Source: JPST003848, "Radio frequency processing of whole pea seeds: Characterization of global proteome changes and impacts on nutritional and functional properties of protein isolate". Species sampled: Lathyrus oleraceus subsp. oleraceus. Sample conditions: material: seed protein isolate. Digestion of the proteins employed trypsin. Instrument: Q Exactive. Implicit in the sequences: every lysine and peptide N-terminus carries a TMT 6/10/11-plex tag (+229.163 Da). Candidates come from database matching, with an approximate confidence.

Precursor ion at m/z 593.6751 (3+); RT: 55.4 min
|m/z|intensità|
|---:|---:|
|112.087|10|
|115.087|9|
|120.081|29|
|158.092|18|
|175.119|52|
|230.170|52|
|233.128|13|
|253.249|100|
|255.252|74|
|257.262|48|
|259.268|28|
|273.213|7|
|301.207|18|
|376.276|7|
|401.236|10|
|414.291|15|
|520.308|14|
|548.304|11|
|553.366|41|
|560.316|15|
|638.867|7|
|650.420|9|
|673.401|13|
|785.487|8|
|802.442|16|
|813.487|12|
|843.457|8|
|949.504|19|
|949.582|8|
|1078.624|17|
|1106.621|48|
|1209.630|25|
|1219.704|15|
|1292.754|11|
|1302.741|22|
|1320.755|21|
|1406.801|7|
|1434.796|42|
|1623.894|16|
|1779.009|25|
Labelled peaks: 175.119: y1 +R, 560.316: y5, 673.401: y6 +L, 802.442: y7 +E, 949.504: y8 +F, 1209.630: y10 +PY, 301.207: b1 +A, 414.291: b2 +L, 1106.621: b7, 1219.704: b8 +L, 1320.755: b9 +T, 1434.796: b10 +N, 158.092: y1-NH3, 553.366: b3-NH3, 650.420: b4-NH3, 813.487: b5-NH3, 1302.741: b9-H2O, 273.213: a1, 1078.624: a7, 1292.754: a9, 1406.801: a10, 1779.009: precursor, 112.087: Imm-R-NH3, 120.081: Imm-F, 230.170: intact tag
Hits:
1) ALRPYFELTNAVR 0.99
Precursor mass error: -0.4 ppm | Measured neutral mass: 1778.003 Da